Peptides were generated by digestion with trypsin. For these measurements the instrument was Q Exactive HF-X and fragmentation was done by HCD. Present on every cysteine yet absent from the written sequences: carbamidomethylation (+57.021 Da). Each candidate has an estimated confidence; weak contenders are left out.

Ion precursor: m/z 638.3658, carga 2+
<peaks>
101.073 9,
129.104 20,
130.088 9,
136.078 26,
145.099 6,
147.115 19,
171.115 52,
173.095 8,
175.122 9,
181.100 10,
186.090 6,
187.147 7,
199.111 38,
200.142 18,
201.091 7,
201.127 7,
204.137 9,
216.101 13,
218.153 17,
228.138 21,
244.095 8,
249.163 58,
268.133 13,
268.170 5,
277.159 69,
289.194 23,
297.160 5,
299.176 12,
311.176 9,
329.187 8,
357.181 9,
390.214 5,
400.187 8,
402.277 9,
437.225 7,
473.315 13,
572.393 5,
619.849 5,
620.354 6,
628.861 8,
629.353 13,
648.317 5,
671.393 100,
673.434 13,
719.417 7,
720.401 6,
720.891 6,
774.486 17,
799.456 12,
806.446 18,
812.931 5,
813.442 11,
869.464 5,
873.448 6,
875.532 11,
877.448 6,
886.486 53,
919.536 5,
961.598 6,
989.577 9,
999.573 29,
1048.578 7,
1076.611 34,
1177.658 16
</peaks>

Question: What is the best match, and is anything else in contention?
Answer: LYISQPALSQR, probability 0.99

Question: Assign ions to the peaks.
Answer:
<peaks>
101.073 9 immonium Q,
129.104 20 n/a,
130.088 9 n/a,
136.078 26 immonium Y,
145.099 6 n/a,
147.115 19 n/a,
171.115 52 n/a,
173.095 8 n/a,
175.122 9 y_1,
181.100 10 n/a,
186.090 6 n/a,
187.147 7 n/a,
199.111 38 n/a,
200.142 18 n/a,
201.091 7 n/a,
201.127 7 n/a,
204.137 9 n/a,
216.101 13 n/a,
218.153 17 n/a,
228.138 21 n/a,
244.095 8 n/a,
249.163 58 a_2,
268.133 13 n/a,
268.170 5 n/a,
277.159 69 b_2,
289.194 23 n/a,
297.160 5 internal QPA,
299.176 12 n/a,
311.176 9 internal ISQ-H2O,
329.187 8 internal ISQ,
357.181 9 n/a,
390.214 5 y_3,
400.187 8 n/a,
402.277 9 n/a,
437.225 7 n/a,
473.315 13 n/a,
572.393 5 n/a,
619.849 5 n/a,
620.354 6 n/a,
628.861 8 n/a,
629.353 13 n/a,
648.317 5 n/a,
671.393 100 y_6,
673.434 13 n/a,
719.417 7 n/a,
720.401 6 n/a,
720.891 6 n/a,
774.486 17 n/a,
799.456 12 y_7,
806.446 18 n/a,
812.931 5 n/a,
813.442 11 n/a,
869.464 5 y_8-NH3,
873.448 6 n/a,
875.532 11 n/a,
877.448 6 n/a,
886.486 53 y_8,
919.536 5 n/a,
961.598 6 n/a,
989.577 9 n/a,
999.573 29 y_9,
1048.578 7 n/a,
1076.611 34 n/a,
1177.658 16 n/a
</peaks>
Likely also present: LNELSSTGVLSR/2 at m/z 638.36, with b_2 228.138, b_3 357.181, y_7 719.417, y_8 806.446, y_9 919.536, y_10 1048.578